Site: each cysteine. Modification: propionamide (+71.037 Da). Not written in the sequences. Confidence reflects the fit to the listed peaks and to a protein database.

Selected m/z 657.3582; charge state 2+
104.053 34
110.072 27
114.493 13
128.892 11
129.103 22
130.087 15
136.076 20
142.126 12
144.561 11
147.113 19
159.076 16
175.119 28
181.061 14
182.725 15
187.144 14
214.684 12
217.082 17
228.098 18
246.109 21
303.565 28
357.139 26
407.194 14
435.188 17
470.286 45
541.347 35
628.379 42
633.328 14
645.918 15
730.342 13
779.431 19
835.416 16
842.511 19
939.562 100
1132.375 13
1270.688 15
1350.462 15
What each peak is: b2 at 159.076 | y1 at 175.119 | int(SE) at 217.082 | b3-H2O at 228.098 | b3 at 246.109 | b4-H2O at 357.139 | y9^2+ at 470.286 | y5 at 541.347 | y6 at 628.379 | y8 at 842.511 | y9 at 939.562
Top hit: TGSEPTLSPAVVR, 99%
Formula: C56H96N16O20 | Matched intensity: 47% | Bond coverage: 7 of 12 | From protein: Breast cancer anti-estrogen resistance protein 3 homolog (BCAR3, Q58DL5) | Residues: 369-381 | Organism: Bos taurus | Observed mass: 1312.702 Da

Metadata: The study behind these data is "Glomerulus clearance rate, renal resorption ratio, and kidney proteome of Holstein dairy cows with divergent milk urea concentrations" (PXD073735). The biological source of the sample is Bos taurus. Conditions of this sample: strain: German Holstein; material: kidney cortex and medulla; medium: total mixed ration, 15% crude protein. Peptides were generated by digestion with trypsin. These spectra were measured on Q Exactive HF.